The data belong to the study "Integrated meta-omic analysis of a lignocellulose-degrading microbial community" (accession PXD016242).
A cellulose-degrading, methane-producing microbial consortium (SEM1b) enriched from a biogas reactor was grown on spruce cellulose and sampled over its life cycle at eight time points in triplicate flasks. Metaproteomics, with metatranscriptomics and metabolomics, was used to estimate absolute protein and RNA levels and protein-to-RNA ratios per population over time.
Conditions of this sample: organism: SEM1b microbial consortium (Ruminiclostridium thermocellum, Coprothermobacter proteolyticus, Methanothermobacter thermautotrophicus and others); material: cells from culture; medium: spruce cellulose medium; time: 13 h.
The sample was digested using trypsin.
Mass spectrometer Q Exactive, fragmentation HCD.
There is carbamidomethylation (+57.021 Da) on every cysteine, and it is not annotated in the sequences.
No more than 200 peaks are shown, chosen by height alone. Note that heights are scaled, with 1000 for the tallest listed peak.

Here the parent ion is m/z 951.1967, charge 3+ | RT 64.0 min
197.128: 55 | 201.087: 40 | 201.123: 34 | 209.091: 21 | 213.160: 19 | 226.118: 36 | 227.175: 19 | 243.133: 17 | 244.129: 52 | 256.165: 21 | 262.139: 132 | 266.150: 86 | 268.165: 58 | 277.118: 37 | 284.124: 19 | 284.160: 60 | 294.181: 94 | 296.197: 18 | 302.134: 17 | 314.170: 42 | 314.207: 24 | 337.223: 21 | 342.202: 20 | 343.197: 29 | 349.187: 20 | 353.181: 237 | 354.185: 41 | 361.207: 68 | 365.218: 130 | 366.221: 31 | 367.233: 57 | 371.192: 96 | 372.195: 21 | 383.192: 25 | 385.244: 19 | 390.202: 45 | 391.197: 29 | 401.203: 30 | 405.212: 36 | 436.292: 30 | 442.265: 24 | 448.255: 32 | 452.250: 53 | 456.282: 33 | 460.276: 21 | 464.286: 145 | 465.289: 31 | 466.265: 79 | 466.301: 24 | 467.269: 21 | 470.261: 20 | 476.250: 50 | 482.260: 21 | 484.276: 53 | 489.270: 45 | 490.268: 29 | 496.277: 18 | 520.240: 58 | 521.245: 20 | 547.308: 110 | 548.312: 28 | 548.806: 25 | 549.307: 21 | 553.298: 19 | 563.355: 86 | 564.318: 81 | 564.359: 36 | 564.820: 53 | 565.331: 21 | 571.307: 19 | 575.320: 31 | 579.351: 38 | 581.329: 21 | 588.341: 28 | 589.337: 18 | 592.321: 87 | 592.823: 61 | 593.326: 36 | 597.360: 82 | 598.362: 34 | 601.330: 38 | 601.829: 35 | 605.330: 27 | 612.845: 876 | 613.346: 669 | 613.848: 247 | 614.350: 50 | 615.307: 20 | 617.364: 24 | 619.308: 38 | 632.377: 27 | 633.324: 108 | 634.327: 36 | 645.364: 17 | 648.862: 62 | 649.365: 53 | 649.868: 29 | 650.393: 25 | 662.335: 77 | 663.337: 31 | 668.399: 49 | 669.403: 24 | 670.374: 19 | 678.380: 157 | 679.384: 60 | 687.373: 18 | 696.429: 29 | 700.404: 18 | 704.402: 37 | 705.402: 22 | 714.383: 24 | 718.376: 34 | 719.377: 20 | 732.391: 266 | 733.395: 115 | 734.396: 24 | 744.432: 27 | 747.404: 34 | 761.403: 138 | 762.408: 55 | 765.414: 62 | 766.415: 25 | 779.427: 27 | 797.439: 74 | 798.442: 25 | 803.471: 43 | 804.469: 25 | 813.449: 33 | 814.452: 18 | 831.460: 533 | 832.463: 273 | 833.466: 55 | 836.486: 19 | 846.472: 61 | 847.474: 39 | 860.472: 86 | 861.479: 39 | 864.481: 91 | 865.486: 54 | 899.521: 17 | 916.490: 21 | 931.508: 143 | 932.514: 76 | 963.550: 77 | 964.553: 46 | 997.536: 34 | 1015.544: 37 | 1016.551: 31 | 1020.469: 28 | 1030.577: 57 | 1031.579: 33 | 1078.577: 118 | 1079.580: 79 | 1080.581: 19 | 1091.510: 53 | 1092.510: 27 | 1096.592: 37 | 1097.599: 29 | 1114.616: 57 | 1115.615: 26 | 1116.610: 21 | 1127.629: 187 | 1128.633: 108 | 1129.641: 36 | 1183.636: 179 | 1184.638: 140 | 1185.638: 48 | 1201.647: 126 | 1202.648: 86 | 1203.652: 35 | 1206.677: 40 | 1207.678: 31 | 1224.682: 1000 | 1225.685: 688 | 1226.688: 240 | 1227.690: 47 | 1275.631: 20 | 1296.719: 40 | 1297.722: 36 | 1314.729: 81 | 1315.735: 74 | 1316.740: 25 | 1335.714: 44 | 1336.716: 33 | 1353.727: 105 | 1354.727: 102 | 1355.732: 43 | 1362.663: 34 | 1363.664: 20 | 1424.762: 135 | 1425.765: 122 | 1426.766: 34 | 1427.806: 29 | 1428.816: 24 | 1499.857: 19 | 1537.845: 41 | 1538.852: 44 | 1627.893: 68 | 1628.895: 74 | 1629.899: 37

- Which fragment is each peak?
  262.139 is y2, 361.207 is y3, 460.276 is y4, 547.308 is y5, 662.335 is y6, 761.403 is y7, 860.472 is y8, 931.508 is y9, 1030.577 is y10, 1127.629 is y11, 564.318 is y11 2+, 1224.682 is y12, 612.845 is y12 2+, 1353.727 is y13, 1424.762 is y14, 1537.845 is y15, 244.129 is b2, 391.197 is b3, 520.240 is b4, 633.324 is b5, 732.391 is b6, 831.460 is b7, 1015.544 is b9, 1114.616 is b10, 1201.647 is b11, 601.330 is b11 2+, 1314.729 is b12, 1427.806 is b13, 1627.893 is b15, 343.197 is y3-H2O, 442.265 is y4-H2O, 1206.677 is y12-H2O, 1335.714 is y13-H2O, 226.118 is b2-H2O, 615.307 is b5-H2O, 714.383 is b6-H2O, 813.449 is b7-H2O, 997.536 is b9-H2O, 1096.592 is b10-H2O, 548.806 is b10-H2O 2+, 1183.636 is b11-H2O, 592.321 is b11-H2O 2+, 1296.719 is b12-H2O, 648.862 is b12-H2O 2+, 605.330 is a5, 704.402 is a6, 197.128 is int VP, 201.087 is int AE, 201.123 is int SI, 213.160 is int IV, 227.175 is int IL, 243.133 is int EI, 266.150 is int VPS-H2O, 268.165 is int PVA, 277.118 is int FE, 284.124 is int VDS-H2O, 284.160 is int VPS, 294.181 is int PPV, 296.197 is int VVP, 302.134 is int VDS, 314.170 is int LAE, 314.207 is int SIL, 342.202 is int EIV, 365.218 is int PPVA, 367.233 is int PVAV, 371.192 is int PSVS, 385.244 is int SILA, 390.202 is int FEI, 401.203 is int VVDS, 405.212 is int KFE, 464.286 is int PPVAV, 466.301 is int PVAVV, 484.276 is int PSVSI, 489.270 is int FEIV, 563.355 is int PPVAVV, 581.329 is int PVAVVD, 597.360 is int PSVSIL, 366.221 is int PPVA isotope, 372.195 is int PSVS isotope, 465.289 is int PPVAV isotope, 521.245 is b4 isotope, 548.312 is y5 isotope, 549.307 is b10-H2O 2+ isotope, 564.359 is int PPVAVV isotope, 564.820 is y11 2+ isotope, 592.823 is b11-H2O 2+ isotope, 593.326 is b11-H2O 2+ 2nd isotope, 598.362 is int PSVSIL isotope, 601.829 is b11 2+ isotope, 613.346 is y12 2+ isotope, 613.848 is y12 2+ 2nd isotope, 614.350 is y12 2+ 3rd isotope, 634.327 is b5 isotope, 649.365 is b12-H2O 2+ isotope, 649.868 is b12-H2O 2+ 2nd isotope, 663.337 is y6 isotope, 705.402 is a6 isotope, 733.395 is b6 isotope, 734.396 is b6 2nd isotope, 762.408 is y7 isotope, 814.452 is b7-H2O isotope, 832.463 is b7 isotope, 833.466 is b7 2nd isotope, 861.479 is y8 isotope, 932.514 is y9 isotope, 1016.551 is b9 isotope, 1031.579 is y10 isotope, 1097.599 is b10-H2O isotope, 1115.615 is b10 isotope, 1116.610 is b10 2nd isotope, 1128.633 is y11 isotope, 1129.641 is y11 2nd isotope, 1184.638 is b11-H2O isotope, 1185.638 is b11-H2O 2nd isotope, 1202.648 is b11 isotope, 1203.652 is b11 2nd isotope, 1207.678 is y12-H2O isotope, 1225.685 is y12 isotope, 1226.688 is y12 2nd isotope, 1227.690 is y12 3rd isotope, 1297.722 is b12-H2O isotope, 1315.735 is b12 isotope, 1316.740 is b12 2nd isotope, 1336.716 is y13-H2O isotope, 1354.727 is y13 isotope, 1355.732 is y13 2nd isotope, 1425.765 is y14 isotope, 1426.766 is y14 2nd isotope, 1428.816 is b13 isotope, 1538.852 is y15 isotope, 1628.895 is b15 isotope, 1629.899 is b15 2nd isotope

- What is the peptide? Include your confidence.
  DKFEIVVPSVSILAEPPVAVVDSVVDK, confident